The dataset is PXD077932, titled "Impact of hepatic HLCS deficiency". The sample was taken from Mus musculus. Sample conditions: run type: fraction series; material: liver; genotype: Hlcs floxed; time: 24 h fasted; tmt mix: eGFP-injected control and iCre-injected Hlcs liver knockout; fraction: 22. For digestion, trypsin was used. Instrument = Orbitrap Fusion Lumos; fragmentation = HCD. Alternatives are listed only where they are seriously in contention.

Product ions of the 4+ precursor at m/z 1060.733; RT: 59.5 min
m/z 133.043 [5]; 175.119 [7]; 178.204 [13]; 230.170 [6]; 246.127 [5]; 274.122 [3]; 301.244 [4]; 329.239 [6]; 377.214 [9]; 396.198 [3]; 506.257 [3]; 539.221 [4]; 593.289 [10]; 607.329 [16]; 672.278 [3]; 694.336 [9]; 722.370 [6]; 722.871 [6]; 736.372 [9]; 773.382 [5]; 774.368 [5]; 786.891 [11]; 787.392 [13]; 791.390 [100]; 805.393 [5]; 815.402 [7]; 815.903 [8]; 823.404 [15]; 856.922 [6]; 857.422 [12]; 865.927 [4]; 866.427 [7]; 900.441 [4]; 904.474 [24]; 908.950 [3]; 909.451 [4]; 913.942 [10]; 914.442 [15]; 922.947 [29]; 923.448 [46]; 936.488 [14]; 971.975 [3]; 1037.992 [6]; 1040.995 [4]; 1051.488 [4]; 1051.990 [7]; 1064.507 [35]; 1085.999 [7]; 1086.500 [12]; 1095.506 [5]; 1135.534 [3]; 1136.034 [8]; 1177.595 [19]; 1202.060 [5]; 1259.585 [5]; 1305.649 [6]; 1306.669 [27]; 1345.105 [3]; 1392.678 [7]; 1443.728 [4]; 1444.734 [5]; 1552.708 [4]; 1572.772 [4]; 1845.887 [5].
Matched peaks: immonium C(cam) (133.043); y1 (175.119); tag ion (230.170); internal LC[Carbamidomethyl]-CO (246.127); internal LC[Carbamidomethyl] (274.122); a1 (301.244); b1 (329.239); y3 (377.214); y7++ (396.198); y4 (506.257); y5 (593.289); b3 (607.329); internal PC[Carbamidomethyl]SVNN (672.278); y6 (694.336); b10++ (722.370); b10++ isotope (722.871); b4 (736.372); y7-H2O (773.382); y7-NH3 (774.368); b11++ (786.891); b11++ isotope (787.392); y7 (791.390); b5-H2O (805.393); b12++ (815.402); b12++ isotope (815.903); b5 (823.404); b13-H2O++ (856.922); b13-H2O++ isotope (857.422); b13++ (865.927); b13++ isotope (866.427); y8 (904.474); b14-H2O++ (913.942); b14-NH3++ (914.442); b14++ (922.947); b14++ isotope (923.448); b6 (936.488); b16++ (1051.488); b16++ isotope (1051.990); y9 (1064.507); b17-H2O++ (1085.999); b17-NH3++ (1086.500); b18-H2O++ (1135.534); b18-NH3++ (1136.034); y10 (1177.595); y11 (1305.649); b9 (1306.669); y12 (1392.678); b10 (1443.728); b10 isotope (1444.734); y13 (1552.708); b11 (1572.772)
Call: [TMT6plex]-VYDESIQLEHEGTNPC[Carbamidomethyl]SVNNGDC[Carbamidomethyl]SQLC[Carbamidomethyl]LPTSETTR [99%]
Chemical formula: C170[13C]4H276N49[15N]O67S3
Monoisotopic mass: 4238.8994 Da
Matched intensity: 90%
Bond coverage: 24 of 34
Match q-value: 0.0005
Protein's organism: Mus musculus
Neutral mass: 4238.903 Da